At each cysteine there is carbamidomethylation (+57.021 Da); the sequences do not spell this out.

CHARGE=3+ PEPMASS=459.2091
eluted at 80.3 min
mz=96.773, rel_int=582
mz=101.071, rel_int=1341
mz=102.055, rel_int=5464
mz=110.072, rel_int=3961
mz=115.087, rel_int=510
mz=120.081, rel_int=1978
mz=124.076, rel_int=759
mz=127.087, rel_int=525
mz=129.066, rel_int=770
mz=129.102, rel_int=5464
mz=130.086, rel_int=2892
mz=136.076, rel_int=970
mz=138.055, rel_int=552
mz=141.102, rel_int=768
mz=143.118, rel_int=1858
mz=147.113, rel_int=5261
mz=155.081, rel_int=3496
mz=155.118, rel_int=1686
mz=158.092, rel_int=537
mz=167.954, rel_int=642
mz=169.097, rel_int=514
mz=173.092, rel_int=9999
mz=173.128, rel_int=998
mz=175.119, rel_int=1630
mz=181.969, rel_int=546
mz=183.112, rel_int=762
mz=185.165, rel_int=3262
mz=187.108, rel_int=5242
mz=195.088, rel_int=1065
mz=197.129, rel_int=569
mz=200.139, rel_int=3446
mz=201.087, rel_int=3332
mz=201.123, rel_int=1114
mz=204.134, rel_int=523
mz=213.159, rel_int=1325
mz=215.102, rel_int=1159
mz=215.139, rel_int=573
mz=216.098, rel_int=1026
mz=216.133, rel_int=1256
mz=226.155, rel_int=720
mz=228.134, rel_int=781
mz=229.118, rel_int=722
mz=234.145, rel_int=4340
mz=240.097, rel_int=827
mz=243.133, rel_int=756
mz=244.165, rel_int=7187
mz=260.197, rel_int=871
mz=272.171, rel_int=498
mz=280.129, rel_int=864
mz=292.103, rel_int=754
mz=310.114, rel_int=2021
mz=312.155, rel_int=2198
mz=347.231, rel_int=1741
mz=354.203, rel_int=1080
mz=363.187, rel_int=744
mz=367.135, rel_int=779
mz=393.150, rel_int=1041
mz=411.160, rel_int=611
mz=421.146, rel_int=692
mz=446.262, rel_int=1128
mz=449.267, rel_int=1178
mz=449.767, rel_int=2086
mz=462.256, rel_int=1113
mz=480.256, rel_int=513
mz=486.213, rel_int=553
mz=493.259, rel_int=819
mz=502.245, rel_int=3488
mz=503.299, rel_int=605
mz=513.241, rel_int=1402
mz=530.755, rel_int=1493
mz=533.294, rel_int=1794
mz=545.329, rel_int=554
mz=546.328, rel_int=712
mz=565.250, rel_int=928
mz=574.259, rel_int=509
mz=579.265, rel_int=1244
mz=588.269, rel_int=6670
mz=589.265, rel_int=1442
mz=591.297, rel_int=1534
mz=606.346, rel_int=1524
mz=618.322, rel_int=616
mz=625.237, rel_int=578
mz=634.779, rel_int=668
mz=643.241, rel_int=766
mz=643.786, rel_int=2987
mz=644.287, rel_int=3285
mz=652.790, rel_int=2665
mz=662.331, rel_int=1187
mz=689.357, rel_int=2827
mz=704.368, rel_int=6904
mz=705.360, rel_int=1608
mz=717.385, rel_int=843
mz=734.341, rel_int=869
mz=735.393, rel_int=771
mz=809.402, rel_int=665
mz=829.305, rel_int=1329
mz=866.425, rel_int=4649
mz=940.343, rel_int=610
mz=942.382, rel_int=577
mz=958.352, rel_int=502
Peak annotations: y1 147.11, y2 234.15, y3 347.23, y5 533.29, y6 662.33, y7 809.40, y8 866.43, y9^2 502.25, y10^2 530.76, y11^2 588.27, y12^2 652.79, b2 201.09, y1-H2O 129.10, y1-NH3 130.09, y2-H2O 216.13, y11-H2O^2 579.27, y12-H2O^2 643.79, a2 173.09, int(DGH) 310.11, int(DGHG) 367.14, imm(E) 102.06, imm(H) 110.07, imm(F) 120.08, y12-H2O^2 iso1 644.29
Top hit: AEDGHGFEGELSK [99%]
PTMs: none; Calculated monoisotopic mass: 1374.6052 Da; Precursor error: +0.2 ppm; Cleavages seen: 11 of 12; Cleavage: one end was not made by the enzyme

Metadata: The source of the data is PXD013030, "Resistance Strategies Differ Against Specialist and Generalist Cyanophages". Experimental condition: organism: Synechococcus; treatment: cyanophage infection. Peptides were produced with trypsin as the protease. Data were collected with HCD fragmentation on Q Exactive.